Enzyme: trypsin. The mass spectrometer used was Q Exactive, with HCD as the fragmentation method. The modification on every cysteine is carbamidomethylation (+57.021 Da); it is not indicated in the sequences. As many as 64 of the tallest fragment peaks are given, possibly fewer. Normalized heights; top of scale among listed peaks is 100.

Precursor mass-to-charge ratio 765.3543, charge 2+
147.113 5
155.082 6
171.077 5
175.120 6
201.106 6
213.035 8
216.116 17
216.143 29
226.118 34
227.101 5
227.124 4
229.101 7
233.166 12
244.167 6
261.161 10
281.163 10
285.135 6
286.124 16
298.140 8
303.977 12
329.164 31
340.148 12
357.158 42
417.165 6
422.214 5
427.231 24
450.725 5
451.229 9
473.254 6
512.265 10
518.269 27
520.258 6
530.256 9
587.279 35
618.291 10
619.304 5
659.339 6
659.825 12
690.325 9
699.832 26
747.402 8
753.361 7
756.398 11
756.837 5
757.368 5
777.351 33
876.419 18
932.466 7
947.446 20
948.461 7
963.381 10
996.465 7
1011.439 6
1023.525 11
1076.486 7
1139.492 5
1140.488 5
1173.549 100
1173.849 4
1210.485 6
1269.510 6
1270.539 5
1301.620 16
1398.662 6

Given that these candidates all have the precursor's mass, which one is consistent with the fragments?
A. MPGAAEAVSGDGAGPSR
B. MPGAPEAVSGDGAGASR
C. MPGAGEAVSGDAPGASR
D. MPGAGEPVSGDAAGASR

B, namely MPGAPEAVSGDGAGASR.

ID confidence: firm
Matched peaks: int PG (155.08), y(1) (175.12), a(2) (201.11), int PGA (226.12), int PE (227.10), b(2) (229.10), b(3) (286.12), int APE (298.14), a(4) (329.16), b(4) (357.16), y(6) (518.27), y(13) 2+ (587.28), y(8) (690.33), y(16) 2+ (699.83), b(8) (753.36), p-NH3 2+ (756.84), y(9) (777.35), y(10) (876.42), y(11) (947.45), y(12) (1076.49), b(13) (1140.49), y(13) (1173.55), y(15) (1301.62), y(16) (1398.66)